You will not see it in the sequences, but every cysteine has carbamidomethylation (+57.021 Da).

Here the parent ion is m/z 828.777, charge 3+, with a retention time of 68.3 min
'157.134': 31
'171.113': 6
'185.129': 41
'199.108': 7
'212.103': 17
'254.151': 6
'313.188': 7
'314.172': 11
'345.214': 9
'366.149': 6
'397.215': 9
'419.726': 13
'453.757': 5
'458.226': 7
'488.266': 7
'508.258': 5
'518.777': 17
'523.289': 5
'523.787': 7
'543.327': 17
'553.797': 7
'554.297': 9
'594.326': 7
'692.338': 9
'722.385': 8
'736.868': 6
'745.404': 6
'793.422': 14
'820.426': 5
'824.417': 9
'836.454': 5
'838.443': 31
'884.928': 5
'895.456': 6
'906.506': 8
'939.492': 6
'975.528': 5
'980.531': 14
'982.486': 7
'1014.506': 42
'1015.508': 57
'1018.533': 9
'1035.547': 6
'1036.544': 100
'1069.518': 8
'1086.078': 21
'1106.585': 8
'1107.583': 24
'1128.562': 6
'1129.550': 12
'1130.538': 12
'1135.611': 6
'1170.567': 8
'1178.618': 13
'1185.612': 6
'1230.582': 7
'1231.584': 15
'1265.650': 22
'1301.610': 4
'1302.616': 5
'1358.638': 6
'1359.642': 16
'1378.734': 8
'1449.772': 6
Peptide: ALEPNPTLAQALSAAPTPTASHPTK (prob. 99%)
Molecular formula: C109H178N30O36
Explained intensity: 54%
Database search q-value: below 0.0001
Residues the ladder does not order: A1-L2, P4-N5, P6-L8, A9-Q10, P18-H22, P23-K25
Marked peaks: 345.214 is y3, 838.443 is y8, 419.726 is y8^2, 939.492 is y9, 1036.544 is y10, 518.777 is y10^2, 1107.583 is y11, 554.297 is y11^2, 1178.618 is y12, 1265.650 is y13, 1378.734 is y14, 1449.772 is y15, 980.531 is y20^2, 1086.078 is y22^2, 185.129 is b2, 314.172 is b3, 836.454 is b8, 1035.547 is b10, 1106.585 is b11, 820.426 is y8-18, 157.134 is a2, 171.113 is internal PT-28, 199.108 is internal PT, 212.103 is internal PN, 313.188 is internal LAQ, 523.289 is internal PNPTL, 594.326 is internal PNPTLA
Probable co-eluting peptide: ALIGATDPGDAMPGTIR, charge 2, m/z 828.43; its peaks: 543.327 is y5, 745.404 is y7, 982.486 is b11, 1014.506 is y10, 1230.582 is y12, 1301.610 is y13, 1358.638 is y14

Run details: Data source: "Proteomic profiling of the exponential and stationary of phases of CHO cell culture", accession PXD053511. The sample under study is from Cricetulus griseus. Experimental condition: strain: CHO-K1GS (non-antibody producing); material: cell pellet; medium: CD FortiCHO with 4 mM L-glutamine; treatment: cycloheximide before harvest; dose: 100 µg/ml for 5 min; time: 96 h (exponential phase). Digestion was done with trypsin. The peptide ions were fragmented by HCD; the mass spectrometer was Orbitrap Eclipse.